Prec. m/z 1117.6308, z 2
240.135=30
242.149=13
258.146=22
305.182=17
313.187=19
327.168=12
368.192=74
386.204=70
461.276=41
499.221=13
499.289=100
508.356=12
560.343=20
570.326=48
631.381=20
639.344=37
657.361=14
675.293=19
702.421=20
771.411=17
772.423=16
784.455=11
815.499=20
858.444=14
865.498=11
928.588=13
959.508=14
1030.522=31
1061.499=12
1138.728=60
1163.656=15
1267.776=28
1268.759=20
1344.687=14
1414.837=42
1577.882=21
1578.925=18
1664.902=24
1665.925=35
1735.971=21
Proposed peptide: (+57.02)-VTQLASYFEPLILAAVGVASK, 0.75
Peak labels: y3 +ASK = 305.182; y5 +GV = 461.276; y6 +V = 560.343; y7 +A = 631.381; y8 +A = 702.421; y9 +L = 815.499; y10 +I = 928.588; y12 +PL = 1138.728; y13 +E = 1267.776; y14 +F = 1414.837; y15 +Y = 1577.882; y17 +AS = 1735.971; b2 +(+57.02)-VT = 258.146; b3 +Q = 386.204; b4 +L = 499.289; b5 +A = 570.326; b6 +S = 657.361; b2-H2O = 240.135; b3-H2O = 368.192; b6-H2O = 639.344; internal QL = 242.149; internal QLA = 313.187

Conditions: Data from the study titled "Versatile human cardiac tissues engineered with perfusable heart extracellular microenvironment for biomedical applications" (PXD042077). The sample originates from Sus scrofa domesticus. Conditions of this sample: material: decellularized heart extracellular matrix hydrogel. The enzyme used for digestion was trypsin. Spectra were acquired by HCD fragmentation; the instrument was Q Exactive HF.